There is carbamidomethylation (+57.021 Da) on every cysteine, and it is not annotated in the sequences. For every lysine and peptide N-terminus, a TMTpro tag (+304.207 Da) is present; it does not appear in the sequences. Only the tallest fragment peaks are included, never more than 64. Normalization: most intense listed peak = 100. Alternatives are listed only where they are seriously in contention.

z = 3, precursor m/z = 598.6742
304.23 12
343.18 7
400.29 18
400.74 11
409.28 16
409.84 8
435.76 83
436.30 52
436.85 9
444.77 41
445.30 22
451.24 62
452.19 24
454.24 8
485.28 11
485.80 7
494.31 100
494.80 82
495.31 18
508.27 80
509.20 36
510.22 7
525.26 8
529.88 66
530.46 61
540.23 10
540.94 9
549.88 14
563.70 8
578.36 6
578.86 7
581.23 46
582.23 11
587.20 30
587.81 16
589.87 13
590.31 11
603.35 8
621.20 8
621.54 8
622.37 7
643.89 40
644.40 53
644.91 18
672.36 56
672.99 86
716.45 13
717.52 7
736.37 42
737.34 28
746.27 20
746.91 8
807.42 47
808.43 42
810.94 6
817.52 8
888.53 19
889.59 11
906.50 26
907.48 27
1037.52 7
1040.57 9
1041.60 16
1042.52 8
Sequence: QGLLTAVADLGFER
P(correct): 0.99
Competing matches: none found
Chemical formula: C74[13C]7H133N19[15N]2O24 | Error: -0.0 ppm | Explained intensity: 45% | From protein: Transcriptional regulator, TetR family (KY5_0724c, A0A291Q2B2) | Species: Streptomyces formicae | Precursor neutral mass: 1793.001 Da
What each peak is:
- y_2, 304.23
- b_5²⁺, 409.28
- y_3, 451.24
- y_3 13C, 452.19
- y_8²⁺, 454.24
- b_7-H2O²⁺, 485.28
- b_7²⁺, 494.31
- y_4, 508.27
- y_4 13C, 509.20
- b_8²⁺, 529.88
- y_10²⁺, 540.23
- b_9-H2O²⁺, 578.36
- b_10²⁺, 643.89
- b_11²⁺, 672.36
- b_4, 716.45
- b_4 13C, 717.52
- y_6, 736.37
- b_12²⁺, 746.27
- y_7, 807.42
- b_13²⁺, 810.94
- b_5, 817.52
- b_6, 888.53
- b_6 13C, 889.59
- y_8, 906.50
- b_8-NH3, 1041.60
- b_8-NH3 13C, 1042.52

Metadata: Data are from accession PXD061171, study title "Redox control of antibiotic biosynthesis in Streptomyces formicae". Sample from Streptomyces formicae. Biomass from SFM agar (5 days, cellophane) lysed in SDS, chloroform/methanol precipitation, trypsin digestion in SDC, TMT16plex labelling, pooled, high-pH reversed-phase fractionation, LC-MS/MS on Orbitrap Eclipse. Protein cleavage by trypsin. Run on Orbitrap Eclipse, fragmented with CID. Fragment masses are of low resolution, good to about 0.5 m/z.